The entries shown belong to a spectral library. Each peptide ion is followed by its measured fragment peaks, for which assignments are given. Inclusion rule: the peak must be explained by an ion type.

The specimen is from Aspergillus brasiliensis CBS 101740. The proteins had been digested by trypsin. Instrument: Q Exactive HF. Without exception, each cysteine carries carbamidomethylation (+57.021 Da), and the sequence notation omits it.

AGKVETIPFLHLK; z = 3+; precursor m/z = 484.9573
102.055 11 [imm. E]
110.072 36 [imm. H]
120.081 48 [b3-H2O++]
129.102 56 [y1-H2O]
130.087 18 [y1-NH3]
147.113 21 [y1]
186.124 12 [GK internal]
217.134 25 [PF-CO internal]
223.156 17 [LH-CO internal]
245.128 21 [PF internal]
251.149 59 [LH internal]
257.161 13 [b3]
260.196 26 [y2]
356.228 24 [b4]
358.209 22 [IPF internal]
364.233 10 [LHL internal]
377.733 66 [y6++]
397.257 37 [y3]
398.215 24 [FLH internal]
495.270 45 [PFLH internal]
510.339 43 [y4]
558.327 11 [a6]
568.307 49 [b6-H2O]
586.317 81 [b6]
608.355 35 [PFLHL internal]
657.410 44 [y5]
681.387 11 [b7-H2O]
754.461 100 [y6]
How sure: high

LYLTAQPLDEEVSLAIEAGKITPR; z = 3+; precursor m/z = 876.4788
183.113 9 [SL-H2O internal]
187.143 13 [LT-CO internal]
197.128 11 [LT-H2O internal]
201.123 14 [SL internal]
215.138 18 [LT internal]
249.159 52 [a2]
272.169 8 [y2]
277.153 60 [b2]
301.148 9 [TAQ internal]
326.169 12 [PLD internal]
371.728 8 [y7++]
373.221 10 [y3]
390.239 11 [b3]
455.211 12 [PLDE internal]
584.255 21 [PLDEE internal]
671.421 16 [y6]
683.318 13 [PLDEEV internal]
742.456 15 [y7]
864.457 17 [y16++]
871.504 35 [y8]
969.530 100 [y18++]
984.571 24 [y9]
1024.546 20 [y19-H2O++]
1025.051 46 [y19-NH3++]
1055.624 35 [y10]
1069.065 11 [y20++]
1069.575 16 [y20++ M+1]
1119.615 15 [y21++]
1168.688 20 [y11]
1255.737 51 [y12]
1354.785 20 [y13]
1612.873 10 [y15]
1727.910 12 [y16]
1938.057 14 [y18]
How sure: high